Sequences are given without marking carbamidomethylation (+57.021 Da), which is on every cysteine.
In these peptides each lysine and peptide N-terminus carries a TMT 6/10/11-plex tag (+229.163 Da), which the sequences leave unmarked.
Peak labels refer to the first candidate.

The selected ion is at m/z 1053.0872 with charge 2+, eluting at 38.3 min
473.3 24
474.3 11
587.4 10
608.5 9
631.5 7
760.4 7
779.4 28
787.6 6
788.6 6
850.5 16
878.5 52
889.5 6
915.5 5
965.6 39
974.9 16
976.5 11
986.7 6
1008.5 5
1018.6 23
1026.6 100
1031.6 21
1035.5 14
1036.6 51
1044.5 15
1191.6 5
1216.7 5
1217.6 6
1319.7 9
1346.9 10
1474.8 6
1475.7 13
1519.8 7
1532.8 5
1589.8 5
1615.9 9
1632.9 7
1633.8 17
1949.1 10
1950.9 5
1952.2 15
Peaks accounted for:
y2 +PK 473.3
y4 +GT 631.5
y5 +E 760.4
y6 +E 889.5
y7 +E 1018.6
b1 +K 587.4
b3 +AE 787.6
b5 +GA 915.5
b6 +A 986.7
b8 +TE 1216.7
b10 +EE 1474.8
b12 +GT 1632.9
b12-NH3 1615.9
Proposed peptide: KAEGAATEEEGTPK (0.99)
Modified residues: only the fixed ones; Calculated mass: 2104.1620 Da; Precursor error: -1.0 ppm; Bonds covered: 9 of 13; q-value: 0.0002; Protein: Brain acid soluble protein 1 (BASP1, P80723); Neutral mass: 2104.160 Da; Residues the ladder does not order: A2-E3, G4-A5, G11-T12, P13-K14

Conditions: Sampled organism(s): Homo sapiens. The sample: material: bronchoalveolar lavage fluid supernatant; mixed groups: active TB pretreatment and end of treatment in one TMT set; extract: albumin and IgG depleted, C18 StageTip fractionated peptides; fraction: fraction 3. Protease: trypsin. Fragmentation: CID; instrument: Orbitrap Fusion Lumos. Fragment masses are of low resolution, good to about 0.5 m/z.